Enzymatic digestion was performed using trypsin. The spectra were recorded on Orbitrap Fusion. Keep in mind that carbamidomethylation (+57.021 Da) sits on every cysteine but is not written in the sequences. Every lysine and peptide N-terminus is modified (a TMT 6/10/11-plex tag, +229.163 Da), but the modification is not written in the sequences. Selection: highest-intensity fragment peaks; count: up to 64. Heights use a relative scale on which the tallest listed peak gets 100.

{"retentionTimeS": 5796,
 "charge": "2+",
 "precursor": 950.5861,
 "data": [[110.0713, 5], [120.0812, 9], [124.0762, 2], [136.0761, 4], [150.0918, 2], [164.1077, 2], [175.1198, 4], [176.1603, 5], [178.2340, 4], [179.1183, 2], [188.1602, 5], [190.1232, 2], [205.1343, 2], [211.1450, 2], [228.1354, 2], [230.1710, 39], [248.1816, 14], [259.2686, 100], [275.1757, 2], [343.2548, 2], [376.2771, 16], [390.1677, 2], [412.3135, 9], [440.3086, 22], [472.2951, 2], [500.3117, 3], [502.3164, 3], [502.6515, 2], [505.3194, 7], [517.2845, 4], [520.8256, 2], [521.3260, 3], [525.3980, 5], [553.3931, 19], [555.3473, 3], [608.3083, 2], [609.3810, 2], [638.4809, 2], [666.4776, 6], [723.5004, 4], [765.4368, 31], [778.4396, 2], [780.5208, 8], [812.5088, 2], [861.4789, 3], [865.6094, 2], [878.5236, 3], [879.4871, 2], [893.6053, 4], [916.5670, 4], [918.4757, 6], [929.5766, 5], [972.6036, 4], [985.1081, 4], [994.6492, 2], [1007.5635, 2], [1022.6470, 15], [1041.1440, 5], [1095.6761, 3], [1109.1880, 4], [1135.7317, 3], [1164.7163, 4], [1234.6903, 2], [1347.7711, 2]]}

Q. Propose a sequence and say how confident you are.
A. {"PLIIGGIEIPYEK": 0.99}

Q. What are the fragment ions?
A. y1 (376.2771); y2 (505.3194); y4 (765.4368); y5 (878.5236); y6 (1007.5635); y9 (1234.6903); y10 (1347.7711); b2 (440.3086); b3 (553.3931); b4 (666.4776); b5 (723.5004); b6 (780.5208); b7 (893.6053); b8 (1022.6470); b9 (1135.7317); a2 (412.3135); a3 (525.3980); a4 (638.4809); a7 (865.6094); a8 (994.6492); internal IGG (228.1354); internal PYE (390.1677); immonium Y (136.0761); cleaved tag (230.1710)

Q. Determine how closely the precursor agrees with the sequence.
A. The theoretical value, m/z 950.5816, yields a relative error of +4.7 ppm.